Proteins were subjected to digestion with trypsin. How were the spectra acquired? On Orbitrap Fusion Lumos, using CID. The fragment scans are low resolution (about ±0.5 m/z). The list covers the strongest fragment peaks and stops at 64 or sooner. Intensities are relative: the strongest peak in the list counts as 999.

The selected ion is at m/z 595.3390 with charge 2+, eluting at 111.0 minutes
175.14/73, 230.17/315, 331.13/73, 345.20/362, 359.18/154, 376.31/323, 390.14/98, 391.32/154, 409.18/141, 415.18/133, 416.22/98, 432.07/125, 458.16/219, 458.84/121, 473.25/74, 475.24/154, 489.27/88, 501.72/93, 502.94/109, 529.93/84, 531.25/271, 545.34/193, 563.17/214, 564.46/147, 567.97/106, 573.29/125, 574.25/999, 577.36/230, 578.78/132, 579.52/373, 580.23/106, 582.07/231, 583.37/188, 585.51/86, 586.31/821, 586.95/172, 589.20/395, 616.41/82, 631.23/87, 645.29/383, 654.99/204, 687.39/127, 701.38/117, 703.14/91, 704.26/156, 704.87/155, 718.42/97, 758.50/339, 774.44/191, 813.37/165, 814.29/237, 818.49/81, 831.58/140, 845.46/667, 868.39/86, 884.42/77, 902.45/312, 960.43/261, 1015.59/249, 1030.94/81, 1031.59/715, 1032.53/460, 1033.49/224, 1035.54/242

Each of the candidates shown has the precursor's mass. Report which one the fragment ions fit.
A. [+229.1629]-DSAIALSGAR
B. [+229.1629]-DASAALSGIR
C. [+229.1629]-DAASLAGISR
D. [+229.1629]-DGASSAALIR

B.

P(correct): 99%
Marked peaks:
175.14  y1
345.20  y3 or b1
415.18  y4-NH3
416.22  b2
475.24  a3
545.34  y5
574.25  b4
586.31  prec-H2O²⁺
616.41  y6
645.29  b5
687.39  y7
758.50  b6
774.44  y8
845.46  y9
884.42  b8-H2O
902.45  b8
1015.59  b9